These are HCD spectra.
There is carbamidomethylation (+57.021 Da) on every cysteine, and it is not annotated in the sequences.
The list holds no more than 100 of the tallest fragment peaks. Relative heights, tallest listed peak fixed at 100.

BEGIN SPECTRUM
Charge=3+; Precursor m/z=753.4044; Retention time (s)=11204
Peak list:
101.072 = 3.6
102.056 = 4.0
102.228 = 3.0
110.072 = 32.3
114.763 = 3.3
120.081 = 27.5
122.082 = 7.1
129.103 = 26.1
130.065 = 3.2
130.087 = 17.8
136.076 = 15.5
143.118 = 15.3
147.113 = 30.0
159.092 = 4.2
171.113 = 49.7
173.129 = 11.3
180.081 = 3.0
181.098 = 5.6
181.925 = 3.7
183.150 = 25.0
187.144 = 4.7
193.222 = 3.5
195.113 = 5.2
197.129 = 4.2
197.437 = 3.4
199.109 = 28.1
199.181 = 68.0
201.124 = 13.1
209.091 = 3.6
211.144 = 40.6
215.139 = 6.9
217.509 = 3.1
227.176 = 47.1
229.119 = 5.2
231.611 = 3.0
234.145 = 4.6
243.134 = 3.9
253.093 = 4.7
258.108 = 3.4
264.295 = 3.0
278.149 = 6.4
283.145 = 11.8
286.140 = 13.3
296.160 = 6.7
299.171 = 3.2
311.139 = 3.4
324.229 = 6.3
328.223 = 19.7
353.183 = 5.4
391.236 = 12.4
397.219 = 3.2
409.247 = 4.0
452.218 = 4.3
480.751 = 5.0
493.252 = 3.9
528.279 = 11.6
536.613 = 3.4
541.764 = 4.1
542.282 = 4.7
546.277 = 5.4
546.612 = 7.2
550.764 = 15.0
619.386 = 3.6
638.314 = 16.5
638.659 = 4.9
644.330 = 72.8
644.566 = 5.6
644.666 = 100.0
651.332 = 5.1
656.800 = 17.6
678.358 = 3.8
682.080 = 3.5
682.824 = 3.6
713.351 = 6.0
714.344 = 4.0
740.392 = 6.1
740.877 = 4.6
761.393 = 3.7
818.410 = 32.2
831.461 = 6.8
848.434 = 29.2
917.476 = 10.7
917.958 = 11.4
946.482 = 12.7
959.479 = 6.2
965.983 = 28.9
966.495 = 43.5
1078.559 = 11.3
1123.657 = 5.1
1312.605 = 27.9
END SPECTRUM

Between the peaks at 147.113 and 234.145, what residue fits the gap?
gap=87.032; residue=serine (S); residue mass=87.032

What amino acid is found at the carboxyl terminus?
Lysine (K)

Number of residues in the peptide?
20 amino acid residues.

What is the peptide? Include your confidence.
1. IITPPTPIIPDDHPLWMSSK (0.99)

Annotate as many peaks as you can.
110.07 (Imm-H) | 129.10 (y1-H2O) | 130.09 (y1-NH3) | 147.11 (y1) | 159.09 (Imm-W) | 199.18 (a2) | 227.18 (b2) | 234.15 (y2) | 278.15 (int. TPP-H2O) | 296.16 (int. TPP) | 311.14 (y5-NH3 2+) | 324.23 (int. PII) | 328.22 (b3) | 409.25 (int. ITPP) | 452.22 (y4) | 493.25 (y8 2+) | 541.76 (y9-H2O 2+) | 550.76 (y9 2+) | 619.39 (int. PPTPII) | 644.33 (y17 3+) | 644.67 (y17 3+ 13C) | 651.33 (int. PIIPDD) | 656.80 (y11 2+) | 713.35 (y12 2+) | 818.41 (y14 2+) | 848.43 (y7) | 917.48 (y16 2+) | 965.98 (y17 2+) | 1312.61 (y11)